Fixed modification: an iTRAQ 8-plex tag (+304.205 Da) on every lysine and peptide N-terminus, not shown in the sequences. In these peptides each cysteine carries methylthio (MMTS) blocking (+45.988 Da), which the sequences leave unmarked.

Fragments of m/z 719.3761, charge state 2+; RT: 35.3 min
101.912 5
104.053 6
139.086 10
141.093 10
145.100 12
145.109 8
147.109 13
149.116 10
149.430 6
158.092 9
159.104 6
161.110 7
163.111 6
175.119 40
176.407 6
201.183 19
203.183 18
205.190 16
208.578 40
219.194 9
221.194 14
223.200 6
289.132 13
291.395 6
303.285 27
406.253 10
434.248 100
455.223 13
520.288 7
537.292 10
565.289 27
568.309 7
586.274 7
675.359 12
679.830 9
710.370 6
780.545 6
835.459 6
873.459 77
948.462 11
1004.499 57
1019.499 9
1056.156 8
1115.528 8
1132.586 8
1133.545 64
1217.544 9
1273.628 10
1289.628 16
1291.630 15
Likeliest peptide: EMPTGGAAIMR
How sure: firm
Mods: only the fixed ones | Theoretical neutral mass: 1436.7423 Da | Intensity explained: 49% | Cleavages seen: 7 of 10 | Measured neutral mass: 1436.738 Da | Specificity: one end was not made by the enzyme
Peak labels: 104.053 [immonium M]; 158.092 [y(1)-NH3]; 175.119 [y(1)]; 289.132 [y(2)-NH3]; 406.253 [a(1)]; 434.248 [b(1)]; 455.223 [PTGGAA internal]; 537.292 [a(2)]; 565.289 [b(2)]; 675.359 [y(7)]; 710.370 [p-H2O 2+]; 873.459 [y(9)]; 948.462 [b(7)]; 1004.499 [y(10)]; 1019.499 [b(8)]; 1132.586 [b(9)]

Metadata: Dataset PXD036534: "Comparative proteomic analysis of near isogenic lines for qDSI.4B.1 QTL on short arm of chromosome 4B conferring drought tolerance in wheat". The sample analysed here came from Triticum aestivum. The sample: strain: near-isogenic line pair qDSI.4B.1-8; material: flag leaf; time: 7 days after anthesis; fraction: 8. Enzymatic digestion was performed using trypsin. MS instrument: Q Exactive HF.